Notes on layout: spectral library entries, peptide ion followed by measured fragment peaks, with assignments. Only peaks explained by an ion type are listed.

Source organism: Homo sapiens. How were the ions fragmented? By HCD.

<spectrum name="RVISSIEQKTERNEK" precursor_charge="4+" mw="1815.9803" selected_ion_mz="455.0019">
<mass>102.05 129.10 228.18 256.18 369.26 438.28 452.74 507.77 508.26 515.33 516.77 525.31 543.32 572.29 581.29 628.41 637.84 656.41 675.34 681.36 724.86 776.38 785.46 904.48</mass>
<RelativeIntensity>15 50 9 33 29 24 12 16 27 13 13 22 100 63 47 12 19 16 9 18 9 27 9 14</RelativeIntensity>
<assignment>"E immonium" "y1-18" "a2" "b2" "b3" "b4-18" "y7(2+)" "y8-18(2+)" "y8-17(2+)" "a5" "y8(2+)" "b5-18" "b5" "y9-18(2+)" "y9(2+)" "a6" "y10(2+)" "b6" "y5" "y11(2+)" "y12(2+)" "y6" "b7" "y7"</assignment>
</spectrum>
P(correct): 99%

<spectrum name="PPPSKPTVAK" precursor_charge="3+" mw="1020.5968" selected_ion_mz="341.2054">
<mass>129.10 130.09 147.11 157.10 167.12 171.11 185.09 195.11 216.13 218.15 258.16 280.17 282.15 298.18 308.86 327.20 405.25 410.24 414.25 418.26 453.77 462.78 515.32 643.41 730.44 827.50</mass>
<RelativeIntensity>100 17 40 7 11 7 11 26 12 52 27 11 12 9 36 8 14 42 83 16 10 58 75 16 26 36</RelativeIntensity>
<assignment>"y1-18" "y1-17" "y1" "internal PS-28" "a2" "internal VA" "internal PS" "b2" "internal SK" "y2" "y5(2+)" "internal PTV-18" "internal PPS" "internal PTV" "y9(3+)" "internal KPT" "y8-18(2+)" "internal PPSK" "y8(2+)" "y4" "y9-18(2+)" "y9(2+)" "y5" "y6" "y7" "y8"</assignment>
</spectrum>
P(correct): 99%